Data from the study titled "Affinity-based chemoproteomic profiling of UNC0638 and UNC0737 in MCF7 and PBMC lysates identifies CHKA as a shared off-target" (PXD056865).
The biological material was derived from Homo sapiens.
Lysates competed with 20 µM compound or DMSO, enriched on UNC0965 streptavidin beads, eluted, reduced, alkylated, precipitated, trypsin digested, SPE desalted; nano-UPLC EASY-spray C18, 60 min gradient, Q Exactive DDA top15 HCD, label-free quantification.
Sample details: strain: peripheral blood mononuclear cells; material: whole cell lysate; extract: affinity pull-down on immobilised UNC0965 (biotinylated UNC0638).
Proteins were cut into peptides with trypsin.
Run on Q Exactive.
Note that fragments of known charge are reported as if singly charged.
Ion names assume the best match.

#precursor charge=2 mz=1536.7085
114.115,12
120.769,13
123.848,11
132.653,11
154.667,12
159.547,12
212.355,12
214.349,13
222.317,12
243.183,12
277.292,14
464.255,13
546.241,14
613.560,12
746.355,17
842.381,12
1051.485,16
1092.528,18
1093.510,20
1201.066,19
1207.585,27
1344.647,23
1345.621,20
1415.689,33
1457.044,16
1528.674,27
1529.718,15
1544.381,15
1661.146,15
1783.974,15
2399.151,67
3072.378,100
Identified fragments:
prec: 3072.378
y(24): 2399.151
y(14): 1415.689
y(12): 1207.585
y(13): 1344.647
y(21)²⁺: 1092.528
y(7): 746.355
y(10): 1051.485
y(5): 546.241
Rank 1: GGIC[Carbamidomethyl]NGDGGTPLVC[Carbamidomethyl]EGLAHGVASFSLGPC[Carbamidomethyl]GR
P(correct): 0.90
Next best: n/a
Modifications: carbamidomethylation on C4, carbamidomethylation on C14 and carbamidomethylation on C29; Calculated monoisotopic mass: 3071.4012 Da; Explained intensity: 49%; From protein: Azurocidin (AZU1, P20160); Residues: 194-224; Residues whose order the peaks leave open: G1-D7, G8-T10, P11-L17, G20-V21, A22-F24, S25-L26, G27-R31